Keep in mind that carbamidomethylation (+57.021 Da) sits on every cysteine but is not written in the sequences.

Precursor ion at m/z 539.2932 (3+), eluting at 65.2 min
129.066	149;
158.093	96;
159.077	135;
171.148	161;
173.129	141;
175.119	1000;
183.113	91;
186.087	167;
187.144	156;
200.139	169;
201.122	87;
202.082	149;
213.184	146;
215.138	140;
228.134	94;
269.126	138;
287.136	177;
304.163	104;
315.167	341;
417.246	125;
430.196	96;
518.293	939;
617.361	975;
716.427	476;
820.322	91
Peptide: ISNIDATGQVVTLER, 99%
Molecular formula: C68H118N20O25 | Calculated monoisotopic mass: 1614.8577 Da | Error: +0.0 ppm | Explained intensity: 89% | Order not shown by the fragments: I1-S2, I4-Q9
Peak labels: y1+ 175.119; y5+ 617.361; y4+ 518.293; y6+ 716.427; b3+ 315.167; y2-NH3+ 287.136; int(NI-CO) 200.139; int(GQ) 186.087; int(TL-CO) 187.144; int(SN) 202.082; a2+ 173.129; int(TL) 215.138; int(TG) 159.077; y3+ 417.246; y2+ 304.163; int(SNID) 430.196; y1-NH3+ 158.093; int(NI) 228.134; b2-H2O+ 183.113; b2+ 201.122

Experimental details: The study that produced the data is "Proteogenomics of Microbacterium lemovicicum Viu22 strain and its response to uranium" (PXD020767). The sample was sourced from Microbacterium sp. LEw-1055. Digestion was done with trypsin. What were the spectra measured on? Q Exactive HF.